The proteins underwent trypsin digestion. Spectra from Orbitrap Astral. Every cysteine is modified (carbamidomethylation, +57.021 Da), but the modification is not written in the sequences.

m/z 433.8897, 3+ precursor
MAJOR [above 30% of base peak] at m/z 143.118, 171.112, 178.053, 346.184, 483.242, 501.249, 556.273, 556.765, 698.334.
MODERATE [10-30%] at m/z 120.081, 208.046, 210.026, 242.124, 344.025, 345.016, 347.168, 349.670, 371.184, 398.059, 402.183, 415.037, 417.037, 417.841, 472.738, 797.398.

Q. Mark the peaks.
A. y3 at 346.184 | y4 at 483.242 | y4 2+ at 242.124 | y6 at 698.334 | y6 2+ at 349.670 | y7 at 797.398 | y8 2+ at 472.738 | y9 2+ at 501.249 | b2 at 171.112 | y10-H2O 2+ at 556.273 | y10-NH3 2+ at 556.765 | a2 at 143.118 | immonium F at 120.081

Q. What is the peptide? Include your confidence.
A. AVQGFVSQHGNR - 99%